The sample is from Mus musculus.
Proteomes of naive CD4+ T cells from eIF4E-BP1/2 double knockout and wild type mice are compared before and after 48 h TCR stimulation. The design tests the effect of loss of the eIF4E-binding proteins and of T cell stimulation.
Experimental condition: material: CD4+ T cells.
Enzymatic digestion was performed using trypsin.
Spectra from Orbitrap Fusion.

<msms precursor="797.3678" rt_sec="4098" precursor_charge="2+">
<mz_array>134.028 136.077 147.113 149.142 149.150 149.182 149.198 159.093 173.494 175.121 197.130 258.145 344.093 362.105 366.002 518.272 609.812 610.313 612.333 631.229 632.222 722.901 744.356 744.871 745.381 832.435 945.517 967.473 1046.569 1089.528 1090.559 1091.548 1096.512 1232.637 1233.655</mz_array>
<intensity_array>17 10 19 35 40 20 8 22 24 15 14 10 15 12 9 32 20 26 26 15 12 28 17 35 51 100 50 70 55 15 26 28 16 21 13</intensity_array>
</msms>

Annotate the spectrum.
175.121 = y(1) +R | 518.272 = y(5) | 832.435 = y(8) +SNI | 945.517 = y(9) +I | 1046.569 = y(10) +T | 362.105 = b(3) +EAC[Carboxymethyl] | 344.093 = b(3)-H2O | 631.229 = b(5)-H2O | 159.093 = immonium W

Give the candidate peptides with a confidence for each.
- EAC[Carboxymethyl]WTISNITAGNR (confidence 99%)